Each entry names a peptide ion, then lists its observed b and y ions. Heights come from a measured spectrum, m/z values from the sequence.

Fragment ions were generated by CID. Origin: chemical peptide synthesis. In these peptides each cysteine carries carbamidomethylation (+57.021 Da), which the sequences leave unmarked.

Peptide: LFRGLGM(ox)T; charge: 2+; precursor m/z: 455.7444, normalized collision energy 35
	mz:261.16, height:11, label:b(2)
	mz:267.10, height:5, label:y(2)
	mz:322.70, height:3, label:b(6)++
	mz:324.12, height:12, label:y(3)
	mz:396.22, height:91, label:b(7)++
	mz:399.20, height:3, label:y(7)++
	mz:417.26, height:17, label:b(3)
	mz:437.21, height:100, label:y(4)
	mz:474.28, height:3, label:b(4)
	mz:494.23, height:7, label:y(5)
	mz:587.37, height:47, label:b(5)
	mz:644.39, height:20, label:b(6)
	mz:650.33, height:34, label:y(6)
	mz:791.42, height:26, label:b(7)
	mz:797.40, height:6, label:y(7)

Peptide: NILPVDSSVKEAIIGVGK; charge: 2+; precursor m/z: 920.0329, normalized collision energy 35
	mz:303.20, height:2, label:y(3)
	mz:341.22, height:8, label:b(3)
	mz:360.22, height:6, label:y(4)
	mz:473.31, height:7, label:y(5)
	mz:537.34, height:1, label:b(5)
	mz:586.39, height:3, label:y(6)
	mz:594.35, height:3, label:y(12)++
	mz:627.34, height:1, label:b(12)++
	mz:652.37, height:4, label:b(6)
	mz:657.43, height:6, label:y(7)
	mz:683.88, height:3, label:b(13)++
	mz:701.40, height:4, label:y(14)++
	mz:739.40, height:4, label:b(7)
	mz:740.42, height:4, label:b(14)++
	mz:749.93, height:100, label:y(15)++
	mz:768.94, height:2, label:b(15)++
	mz:786.47, height:8, label:y(8)
	mz:806.47, height:49, label:y(16)++
	mz:818.47, height:1, label:b(16)++
	mz:826.43, height:4, label:b(8)
	mz:846.98, height:4, label:b(17)++
	mz:863.01, height:17, label:y(17)++
	mz:1013.64, height:4, label:y(10)
	mz:1053.59, height:2, label:b(10)
	mz:1100.67, height:9, label:y(11)
	mz:1182.64, height:2, label:b(11)
	mz:1187.70, height:15, label:y(12)
	mz:1253.67, height:5, label:b(12)
	mz:1302.73, height:8, label:y(13)
	mz:1366.76, height:6, label:b(13)
	mz:1401.79, height:2, label:y(14)
	mz:1479.84, height:8, label:b(14)
	mz:1498.85, height:57, label:y(15)
	mz:1536.86, height:2, label:b(15)
	mz:1611.93, height:5, label:y(16)
	mz:1635.93, height:5, label:b(16)
	mz:1692.95, height:3, label:b(17)

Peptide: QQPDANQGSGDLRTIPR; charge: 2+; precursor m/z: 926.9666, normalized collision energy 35
	mz:272.17, height:2, label:y(2)
	mz:385.26, height:1, label:y(3)
	mz:469.20, height:1, label:b(4)
	mz:486.30, height:2, label:y(4)
	mz:600.33, height:1, label:y(11)++
	mz:654.28, height:1, label:b(6)
	mz:657.35, height:2, label:y(12)++
	mz:684.32, height:5, label:b(13)++
	mz:692.87, height:100, label:y(13)++
	mz:734.84, height:2, label:b(14)++
	mz:750.38, height:1, label:y(14)++
	mz:755.49, height:58, label:y(6)
	mz:782.34, height:3, label:b(7)
	mz:798.91, height:13, label:y(15)++
	mz:839.36, height:3, label:b(8)
	mz:862.94, height:16, label:y(16)++
	mz:870.52, height:2, label:y(7)
	mz:1071.59, height:2, label:y(10)
	mz:1098.44, height:12, label:b(11)
	mz:1367.63, height:3, label:b(13)
	mz:1384.73, height:6, label:y(13)
	mz:1581.76, height:4, label:b(15)

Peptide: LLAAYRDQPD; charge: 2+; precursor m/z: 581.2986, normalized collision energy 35
	mz:227.18, height:18, label:b(2)
	mz:231.10, height:48, label:y(2)
	mz:298.21, height:10, label:b(3)
	mz:359.16, height:3, label:y(3)
	mz:369.25, height:25, label:b(4)
	mz:466.25, height:8, label:b(8)++
	mz:468.21, height:19, label:y(8)++
	mz:474.18, height:2, label:y(4)
	mz:514.78, height:12, label:b(9)++
	mz:524.76, height:5, label:y(9)++
	mz:532.31, height:9, label:b(5)
	mz:630.28, height:14, label:y(5)
	mz:688.41, height:7, label:b(6)
	mz:793.35, height:28, label:y(6)
	mz:803.44, height:8, label:b(7)
	mz:864.38, height:23, label:y(7)
	mz:931.50, height:100, label:b(8)
	mz:935.42, height:66, label:y(8)
	mz:1048.51, height:2, label:y(9)

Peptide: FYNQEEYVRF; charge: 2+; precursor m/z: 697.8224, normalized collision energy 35
	mz:311.14, height:19, label:b(2)
	mz:322.19, height:71, label:y(2)
	mz:421.26, height:24, label:y(3)
	mz:421.71, height:10, label:y(6)++
	mz:425.18, height:8, label:b(3)
	mz:485.74, height:2, label:y(7)++
	mz:542.76, height:33, label:y(8)++
	mz:553.24, height:14, label:b(4)
	mz:584.32, height:41, label:y(4)
	mz:615.28, height:100, label:b(9)++
	mz:624.29, height:8, label:y(9)++
	mz:682.28, height:19, label:b(5)
	mz:713.36, height:35, label:y(5)
	mz:811.33, height:12, label:b(6)
	mz:842.40, height:47, label:y(6)
	mz:970.46, height:23, label:y(7)
	mz:974.39, height:13, label:b(7)
	mz:1073.46, height:40, label:b(8)
	mz:1084.51, height:71, label:y(8)
	mz:1229.56, height:3, label:b(9)
	mz:1247.57, height:2, label:y(9)

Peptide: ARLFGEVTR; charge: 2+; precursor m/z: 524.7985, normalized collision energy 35
	mz:175.12, height:36, label:y(1)
	mz:228.15, height:20, label:b(2)
	mz:252.64, height:2, label:y(4)++
	mz:276.17, height:6, label:y(2)
	mz:281.15, height:3, label:y(5)++
	mz:341.23, height:7, label:b(3)
	mz:375.24, height:75, label:y(3)
	mz:387.22, height:3, label:b(7)++
	mz:411.23, height:2, label:y(7)++
	mz:437.74, height:10, label:b(8)++
	mz:488.30, height:11, label:b(4)
	mz:489.28, height:13, label:y(8)++
	mz:504.28, height:15, label:y(4)
	mz:545.32, height:12, label:b(5)
	mz:561.30, height:48, label:y(5)
	mz:674.36, height:97, label:b(6)
	mz:708.37, height:67, label:y(6)
	mz:773.43, height:43, label:b(7)
	mz:821.45, height:100, label:y(7)
	mz:874.48, height:38, label:b(8)

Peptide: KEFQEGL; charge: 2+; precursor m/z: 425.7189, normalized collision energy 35
	mz:132.10, height:17, label:y(1)
	mz:189.12, height:42, label:y(2)
	mz:258.14, height:12, label:b(2)
	mz:318.17, height:34, label:y(3)
	mz:331.66, height:4, label:b(5)++
	mz:360.17, height:29, label:b(6)++
	mz:405.21, height:39, label:b(3)
	mz:446.22, height:28, label:y(4)
	mz:533.27, height:63, label:b(4)
	mz:593.29, height:40, label:y(5)
	mz:662.31, height:87, label:b(5)
	mz:719.34, height:100, label:b(6)
	mz:722.34, height:2, label:y(6)

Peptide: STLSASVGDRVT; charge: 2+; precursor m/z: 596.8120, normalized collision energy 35
	mz:189.09, height:1, label:b(2)
	mz:219.13, height:4, label:y(2)
	mz:302.17, height:2, label:b(3)
	mz:375.24, height:5, label:y(3)
	mz:389.20, height:6, label:b(4)
	mz:460.24, height:8, label:b(5)
	mz:487.75, height:62, label:b(10)++
	mz:490.26, height:14, label:y(4)
	mz:502.77, height:10, label:y(10)++
	mz:537.28, height:100, label:b(11)++
	mz:547.27, height:80, label:b(6)
	mz:553.30, height:3, label:y(11)++
	mz:646.34, height:28, label:b(7)
	mz:703.36, height:4, label:b(8)
	mz:733.38, height:35, label:y(7)
	mz:804.42, height:13, label:y(8)
	mz:818.39, height:4, label:b(9)
	mz:891.45, height:18, label:y(9)
	mz:974.49, height:44, label:b(10)
	mz:1004.54, height:4, label:y(10)
	mz:1073.56, height:17, label:b(11)

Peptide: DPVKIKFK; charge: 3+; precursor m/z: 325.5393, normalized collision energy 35
	mz:213.09, height:8, label:b(2)
	mz:268.18, height:8, label:y(4)++
	mz:277.17, height:25, label:b(5)++
	mz:294.18, height:17, label:y(2)
	mz:332.23, height:17, label:y(5)++
	mz:381.77, height:100, label:y(6)++
	mz:422.28, height:17, label:y(3)
	mz:430.29, height:92, label:y(7)++
	mz:535.36, height:17, label:y(4)

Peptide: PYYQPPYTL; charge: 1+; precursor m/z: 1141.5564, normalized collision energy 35
	mz:493.27, height:3, label:y(4)
	mz:552.25, height:4, label:b(4)
	mz:590.32, height:100, label:y(5)
	mz:649.30, height:6, label:b(5)
	mz:718.38, height:3, label:y(6)
	mz:881.44, height:2, label:y(7)
	mz:909.41, height:9, label:b(7)
	mz:1010.46, height:22, label:b(8)

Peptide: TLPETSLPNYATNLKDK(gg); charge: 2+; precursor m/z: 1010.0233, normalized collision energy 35
	mz:376.18, height:2, label:y(2)
	mz:504.28, height:3, label:y(3)
	mz:617.36, height:3, label:y(4)
	mz:629.31, height:2, label:b(6)
	mz:639.33, height:1, label:y(10)++
	mz:695.87, height:2, label:y(11)++
	mz:731.40, height:3, label:y(5)
	mz:739.39, height:1, label:y(12)++
	mz:742.40, height:3, label:b(7)
	mz:789.91, height:3, label:y(13)++
	mz:822.44, height:2, label:b(15)++
	mz:832.45, height:6, label:y(6)
	mz:854.43, height:1, label:y(14)++
	mz:879.95, height:1, label:b(16)++
	mz:903.49, height:100, label:y(7)
	mz:953.49, height:5, label:b(9)
	mz:959.50, height:2, label:y(16)++
	mz:1066.55, height:2, label:y(8)
	mz:1116.56, height:1, label:b(10)
	mz:1180.60, height:1, label:y(9)
	mz:1277.65, height:46, label:y(10)
	mz:1288.64, height:1, label:b(12)
	mz:1390.73, height:5, label:y(11)
	mz:1477.76, height:5, label:y(12)
	mz:1515.77, height:1, label:b(14)
	mz:1578.81, height:2, label:y(13)
	mz:1643.86, height:1, label:b(15)
	mz:1758.89, height:2, label:b(16)
	mz:1804.91, height:2, label:y(15)

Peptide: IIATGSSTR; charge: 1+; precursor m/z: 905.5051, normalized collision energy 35
	mz:276.17, height:19, label:y(2)
	mz:298.21, height:17, label:b(3)
	mz:363.20, height:24, label:y(3)
	mz:399.26, height:25, label:b(4)
	mz:450.23, height:64, label:y(4)
	mz:456.28, height:42, label:b(5)
	mz:507.25, height:100, label:y(5)
	mz:543.31, height:17, label:b(6)
	mz:608.30, height:75, label:y(6)
	mz:630.35, height:7, label:b(7)
	mz:679.34, height:81, label:y(7)
	mz:731.39, height:27, label:b(8)
	mz:792.42, height:39, label:y(8)